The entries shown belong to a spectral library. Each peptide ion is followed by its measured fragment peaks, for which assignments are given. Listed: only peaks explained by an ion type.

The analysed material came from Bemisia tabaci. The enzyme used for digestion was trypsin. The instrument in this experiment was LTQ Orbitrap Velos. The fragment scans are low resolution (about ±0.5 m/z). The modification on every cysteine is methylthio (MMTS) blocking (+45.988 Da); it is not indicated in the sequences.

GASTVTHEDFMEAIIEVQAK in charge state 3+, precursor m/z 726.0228
688.6 (100) [b13++ or y12-H2O++] 687.4 (97) [y6+] 745.4 (61) [b14++]
866.5 (49) [b16++] 574.3 (47) [y5+] 680.0 (45) [b13-H2O++]
800.5 (41) [y7+] 916.0 (32) [b17++] 653.5 (31) [b12++]
445.4 (21) [y4+] 1015.6 (17) [b19++ or y18-H2O++] 871.6 (15) [y8+]
736.5 (13) [b14-H2O++] 588.7 (11) [b11++] 644.2 (10) [b12-H2O++]
575.3 (9) [y5+ 13C] 446.4 (6) [y4+ 13C] 857.5 (6) [b16-H2O++]
1045.4 (5) [b10+] 1176.4 (5) [b11+]
Match probability: 99%